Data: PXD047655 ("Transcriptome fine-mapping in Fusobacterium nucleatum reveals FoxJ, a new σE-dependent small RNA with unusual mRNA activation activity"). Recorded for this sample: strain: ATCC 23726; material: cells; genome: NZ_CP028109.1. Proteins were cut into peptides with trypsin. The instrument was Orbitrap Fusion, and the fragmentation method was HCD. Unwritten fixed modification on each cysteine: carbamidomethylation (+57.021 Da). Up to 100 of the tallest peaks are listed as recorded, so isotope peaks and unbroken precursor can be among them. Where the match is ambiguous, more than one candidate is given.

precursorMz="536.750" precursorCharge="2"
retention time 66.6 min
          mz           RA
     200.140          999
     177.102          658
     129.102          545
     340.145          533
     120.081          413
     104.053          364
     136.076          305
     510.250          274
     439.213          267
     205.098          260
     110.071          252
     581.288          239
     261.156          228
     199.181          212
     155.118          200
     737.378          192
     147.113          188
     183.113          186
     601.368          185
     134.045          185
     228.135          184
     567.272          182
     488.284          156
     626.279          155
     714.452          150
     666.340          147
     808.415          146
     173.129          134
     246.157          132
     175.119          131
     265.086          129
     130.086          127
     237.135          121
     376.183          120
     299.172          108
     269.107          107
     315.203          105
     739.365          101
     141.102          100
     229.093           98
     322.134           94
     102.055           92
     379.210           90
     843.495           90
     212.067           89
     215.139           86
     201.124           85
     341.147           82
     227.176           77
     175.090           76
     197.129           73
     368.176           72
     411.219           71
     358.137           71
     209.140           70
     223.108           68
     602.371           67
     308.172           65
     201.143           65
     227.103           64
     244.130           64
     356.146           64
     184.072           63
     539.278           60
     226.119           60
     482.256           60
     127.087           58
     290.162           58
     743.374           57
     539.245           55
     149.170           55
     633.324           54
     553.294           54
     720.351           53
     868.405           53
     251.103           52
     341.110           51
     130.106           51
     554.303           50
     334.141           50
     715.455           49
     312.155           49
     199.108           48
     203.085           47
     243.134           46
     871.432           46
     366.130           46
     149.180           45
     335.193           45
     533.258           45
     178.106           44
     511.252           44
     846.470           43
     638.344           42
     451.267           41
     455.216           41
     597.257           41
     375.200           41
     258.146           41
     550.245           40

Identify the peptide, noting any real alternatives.
- GFELSYDNK 0.99

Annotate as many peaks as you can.
imm E at 102.055, imm F at 120.081, y1-H2O at 129.102, y1-NH3 at 130.086, y1-H2O 13C at 130.106, imm Y at 136.076, y1 at 147.113, a2 at 177.102, a2 13C at 178.106, b2 at 205.098, y2-NH3 at 244.130, y2 at 261.156, b3 at 334.141, internal SYD at 366.130, y3 at 376.183, y4 at 539.245, y5 at 626.279, y6 at 739.365, y7 at 868.405